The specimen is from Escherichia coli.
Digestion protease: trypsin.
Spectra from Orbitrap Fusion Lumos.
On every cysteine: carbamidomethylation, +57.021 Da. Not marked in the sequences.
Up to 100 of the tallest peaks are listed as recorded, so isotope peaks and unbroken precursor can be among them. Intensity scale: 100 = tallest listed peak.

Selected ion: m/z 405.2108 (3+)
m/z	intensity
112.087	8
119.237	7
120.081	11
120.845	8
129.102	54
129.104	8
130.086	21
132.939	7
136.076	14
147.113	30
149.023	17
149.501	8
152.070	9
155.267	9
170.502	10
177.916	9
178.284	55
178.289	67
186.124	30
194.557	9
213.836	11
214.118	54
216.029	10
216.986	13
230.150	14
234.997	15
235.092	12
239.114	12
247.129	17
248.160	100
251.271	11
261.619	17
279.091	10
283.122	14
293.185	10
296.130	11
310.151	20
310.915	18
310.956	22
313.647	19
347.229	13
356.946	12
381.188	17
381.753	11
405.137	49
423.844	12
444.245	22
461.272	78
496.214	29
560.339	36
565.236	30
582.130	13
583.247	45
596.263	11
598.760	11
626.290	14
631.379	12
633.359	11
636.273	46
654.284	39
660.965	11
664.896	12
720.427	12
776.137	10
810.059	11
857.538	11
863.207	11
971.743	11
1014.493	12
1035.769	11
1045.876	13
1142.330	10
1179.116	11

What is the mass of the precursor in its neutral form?
It is 1212.611 Da, since (m/z − 1.00728) × 3 gives that value.

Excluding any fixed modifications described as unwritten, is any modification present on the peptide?
No modification to report.

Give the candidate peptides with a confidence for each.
{"ATHADSAVNVTK": "99%"}

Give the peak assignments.
y2 (248.160); y4 (461.272); int(VN) (214.118); y1-H2O (129.102); b7-H2O (636.273); b6 (583.247); b7 (654.284); y5 (560.339); b6-H2O (565.236); int(VN-CO) (186.124); y1 (147.113); b5 (496.214); y4-NH3 (444.245); y1-NH3 (130.086); b3 (310.151); b4 (381.188); a7 (626.290); y2-H2O (230.150); b6-H2O^2 (283.122); y3 (347.229); y6 (631.379); int(TH) (239.114)

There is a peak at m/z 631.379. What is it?
m/z 631.379 is assigned as y6, that is, the last 6 residues (AVNVTK), charge 1+.

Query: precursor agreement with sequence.
Computed m/z 405.2106, giving +0.6 ppm error.